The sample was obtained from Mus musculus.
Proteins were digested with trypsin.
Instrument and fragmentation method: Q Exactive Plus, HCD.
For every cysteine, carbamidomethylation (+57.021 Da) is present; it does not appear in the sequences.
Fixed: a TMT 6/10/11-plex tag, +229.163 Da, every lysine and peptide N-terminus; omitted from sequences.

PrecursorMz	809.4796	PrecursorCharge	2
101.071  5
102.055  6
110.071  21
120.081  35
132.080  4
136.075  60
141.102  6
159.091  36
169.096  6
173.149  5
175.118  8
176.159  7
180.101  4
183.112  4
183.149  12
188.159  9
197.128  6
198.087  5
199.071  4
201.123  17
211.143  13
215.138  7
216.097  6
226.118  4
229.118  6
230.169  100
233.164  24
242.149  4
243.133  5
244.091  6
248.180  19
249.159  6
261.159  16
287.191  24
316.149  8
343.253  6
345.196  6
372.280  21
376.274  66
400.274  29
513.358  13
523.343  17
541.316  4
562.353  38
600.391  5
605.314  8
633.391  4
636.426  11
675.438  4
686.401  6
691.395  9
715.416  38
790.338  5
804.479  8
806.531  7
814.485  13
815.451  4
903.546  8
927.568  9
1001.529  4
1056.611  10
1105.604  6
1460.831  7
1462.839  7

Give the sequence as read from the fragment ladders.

The precursor ion at m/z 809.4796 carries charge 2+, so its neutral mass is 1616.945 Da.

y ions, from the C-terminus, starting at water plus a proton (19.018):
y1 376.274: +357.256 = K(+229.16)
y2 562.353: +186.079 = W
y3 691.395: +129.042 = E
y4 804.479: +113.084 = L/I
y5 903.546: +99.067 = V
y7 1105.604: +202.058 = possibly A + M, or D + S (order not shown)
Gap between the last y ion and the whole peptide (MH+): 512.35 = an unread stretch

b ladder as read from the N-terminus, with a proton (1.007) as the base:
b1 287.191: +286.184 = G with the terminal +229.16
b2 400.274: +113.083 = L/I
b3 513.358: +113.084 = L/I
b4 600.391: +87.033 = S
b5 715.416: +115.025 = D
b6 814.485: +99.069 = V
b7 927.568: +113.083 = L/I
b8 1056.611: +129.043 = E
The gap from the last b ion to the whole peptide (MH+, less water) is 543.33, which corresponds to possibly K(+229.16) + W (order not shown)

The peptide GIISDVLEWK is the match, with a theoretical mass of 1616.954 Da. Note that the steps do not separate L from I.

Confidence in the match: 99%
Matched peaks: E immonium (102.055), W immonium (159.091), tag ion (230.169), b1 (287.191), internal ISD (316.149), a2 (372.280), y1 (376.274), b2 (400.274), b3 (513.358), y2 (562.353), b4 (600.391), y3 (691.395), b5 (715.416), y4 (804.479), b6 (814.485), y5 (903.546), b7 (927.568), b8 (1056.611), y7 (1105.604)